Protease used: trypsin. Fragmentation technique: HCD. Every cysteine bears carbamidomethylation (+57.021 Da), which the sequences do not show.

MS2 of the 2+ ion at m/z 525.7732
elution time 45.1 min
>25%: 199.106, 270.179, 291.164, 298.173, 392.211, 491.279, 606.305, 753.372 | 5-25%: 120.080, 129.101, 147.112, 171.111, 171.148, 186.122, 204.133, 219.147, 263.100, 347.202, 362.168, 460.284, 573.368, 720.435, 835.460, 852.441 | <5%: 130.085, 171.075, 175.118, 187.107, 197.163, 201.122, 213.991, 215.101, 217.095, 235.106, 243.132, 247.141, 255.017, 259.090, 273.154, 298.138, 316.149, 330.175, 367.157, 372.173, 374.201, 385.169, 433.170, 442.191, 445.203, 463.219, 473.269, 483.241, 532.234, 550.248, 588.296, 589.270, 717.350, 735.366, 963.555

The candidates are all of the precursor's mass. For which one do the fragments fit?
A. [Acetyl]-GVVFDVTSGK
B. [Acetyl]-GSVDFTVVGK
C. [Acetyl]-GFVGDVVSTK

A. Ion matches (b and y): 10 for A, 2 for B and 1 for C.

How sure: 0.99
Fragment ions: 120.08 is immonium F, 129.10 is y1-H2O, 130.09 is y1-NH3, 147.11 is y1, 171.11 is a2, 186.12 is y2-H2O, 187.11 is y2-NH3, 199.11 is b2, 201.12 is VT internal, 204.13 is y2, 215.10 is DV internal, 219.15 is VF-CO internal, 235.11 is FD-CO internal, 247.14 is VF internal, 263.10 is FD internal, 270.18 is a3, 273.15 is y3-H2O, 291.16 is y3, 298.14 is DVT-H2O internal, 298.17 is b3, 316.15 is DVT internal, 362.17 is VFD internal, 374.20 is y4-H2O, 392.21 is y4, 463.22 is FDVT internal, 473.27 is y5-H2O, 491.28 is y5, 588.30 is y6-H2O, 606.31 is y6, 735.37 is y7-H2O, 753.37 is y7, 852.44 is y8